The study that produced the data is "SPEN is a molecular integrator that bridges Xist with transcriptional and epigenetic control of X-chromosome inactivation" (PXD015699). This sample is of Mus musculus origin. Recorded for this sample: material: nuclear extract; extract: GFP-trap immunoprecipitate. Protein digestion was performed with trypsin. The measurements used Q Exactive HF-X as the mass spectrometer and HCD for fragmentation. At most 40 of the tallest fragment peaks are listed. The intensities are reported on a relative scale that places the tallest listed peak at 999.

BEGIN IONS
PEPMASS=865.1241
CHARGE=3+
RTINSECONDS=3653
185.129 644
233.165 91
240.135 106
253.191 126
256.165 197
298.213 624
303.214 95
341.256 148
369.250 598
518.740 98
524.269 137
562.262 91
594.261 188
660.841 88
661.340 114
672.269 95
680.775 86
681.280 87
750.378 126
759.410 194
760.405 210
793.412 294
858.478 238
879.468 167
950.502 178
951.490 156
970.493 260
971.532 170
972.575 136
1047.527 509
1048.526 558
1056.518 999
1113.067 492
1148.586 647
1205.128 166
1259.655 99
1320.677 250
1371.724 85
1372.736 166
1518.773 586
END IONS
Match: LAIALGDAVNHPTPMAAAANEVYKR [0.90]
Elemental formula: C114H185N33O34S; Precursor mass error: +0.9 ppm; Matched intensity: 61%; Bond coverage: 10 of 24; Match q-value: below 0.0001; Protein: Cytokine-like nuclear factor N-PAC (Glyr1, Q922P9); Observed mass: 2592.350 Da
Peak labels:
y20^2	1056.518
y22^2	1148.586
b2	185.129
b3	298.213
b4	369.250
y14	1518.773
y21^2	1113.067
y18^2	970.493
y12	1320.677
AIA internal	256.165
y8	950.502
y7	879.468
y23^2	1205.128
a4	341.256
y12^2 isotope	661.340
y2	303.214
y12^2	660.841